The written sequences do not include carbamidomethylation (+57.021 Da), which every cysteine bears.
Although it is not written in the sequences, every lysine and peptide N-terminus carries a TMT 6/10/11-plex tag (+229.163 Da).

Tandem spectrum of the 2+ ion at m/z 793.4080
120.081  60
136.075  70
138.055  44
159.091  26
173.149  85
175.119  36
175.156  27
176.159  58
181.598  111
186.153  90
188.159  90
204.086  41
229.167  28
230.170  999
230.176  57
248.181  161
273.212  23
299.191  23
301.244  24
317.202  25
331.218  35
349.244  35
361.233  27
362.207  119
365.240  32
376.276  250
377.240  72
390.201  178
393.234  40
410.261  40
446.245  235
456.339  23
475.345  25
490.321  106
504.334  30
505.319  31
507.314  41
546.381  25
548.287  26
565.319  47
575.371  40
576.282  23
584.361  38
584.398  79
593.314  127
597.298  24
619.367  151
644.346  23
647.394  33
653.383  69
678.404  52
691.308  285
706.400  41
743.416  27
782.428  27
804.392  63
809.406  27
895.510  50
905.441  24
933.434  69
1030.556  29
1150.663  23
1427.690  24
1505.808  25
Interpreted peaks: {"y1+ +K": 376.276, "y2+ +N": 490.321, "y3+ +Y": 653.383, "y4+ +E": 782.428, "y5+ +L": 895.510, "b1+ +C": 390.201, "b2+ +W": 576.282, "b3+ +D": 691.308, "b4+ +L": 804.392, "b5+ +E": 933.434, "a1+": 362.207, "a2+": 548.287, "a5+": 905.441, "imm(Y)": 136.075, "imm(W)": 159.091, "cleaved tag": 230.170}
Rank 1: CWDLEYNK - very strong
Calculated monoisotopic mass: 1584.8012 Da
Error: +0.1 ppm
Bonds covered: 7 of 7
From protein: Pleiotropic regulator 1 (Plrg1, Q9WUC8)
Position in protein: 272-279
Taxon: Rattus norvegicus
Observed mass: 1584.801 Da
Stretches of unproven order: none

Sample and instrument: The sample material stems from Rattus norvegicus. The protein sample was treated with trypsin for digestion. Data were collected with HCD fragmentation on Orbitrap Fusion.